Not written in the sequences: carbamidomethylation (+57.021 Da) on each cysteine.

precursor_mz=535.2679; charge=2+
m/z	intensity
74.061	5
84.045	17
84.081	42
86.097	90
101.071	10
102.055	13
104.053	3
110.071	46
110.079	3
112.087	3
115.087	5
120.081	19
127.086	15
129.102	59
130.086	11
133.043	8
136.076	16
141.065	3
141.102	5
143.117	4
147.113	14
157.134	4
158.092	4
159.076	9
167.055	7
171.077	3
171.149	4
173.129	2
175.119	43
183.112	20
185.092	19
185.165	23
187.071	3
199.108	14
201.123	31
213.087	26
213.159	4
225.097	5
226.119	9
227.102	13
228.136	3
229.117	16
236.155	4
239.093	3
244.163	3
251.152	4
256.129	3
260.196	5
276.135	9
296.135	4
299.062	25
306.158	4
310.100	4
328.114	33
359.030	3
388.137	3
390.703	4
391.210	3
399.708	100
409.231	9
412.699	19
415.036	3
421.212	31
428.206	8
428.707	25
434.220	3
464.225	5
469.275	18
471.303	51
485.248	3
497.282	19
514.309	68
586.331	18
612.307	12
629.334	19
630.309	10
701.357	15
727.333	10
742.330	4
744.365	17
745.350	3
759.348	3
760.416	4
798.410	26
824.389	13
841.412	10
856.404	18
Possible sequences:
- LDPDDPK(+43.01)AR (90%)
Molecular formula: C44H72N14O17
Explained intensity: 34%
Bonds covered: 6 of 8
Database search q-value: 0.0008
Measured neutral mass: 1068.521 Da
Order not shown by the fragments: L1-D2, P6-K7
Interpreted peaks: 86.10 (L/I immonium) | 112.09 (R-17 immonium) | 158.09 (y1-17) | 175.12 (y1) | 201.12 (a2) | 229.12 (b2) | 328.11 (int(DPD)) | 412.70 (b7(2+)) | 421.21 (y7(2+)) | 497.28 (y4-17) | 514.31 (y4) | 612.31 (y5-17) | 629.33 (y5) | 727.33 (y6-17) | 744.37 (y6) | 824.39 (b7) | 841.41 (y7)

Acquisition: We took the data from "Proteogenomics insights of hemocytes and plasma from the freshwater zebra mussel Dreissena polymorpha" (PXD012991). organism=Dreissena polymorpha. Proteins were subjected to digestion with trypsin. Instrument of acquisition: Q Exactive.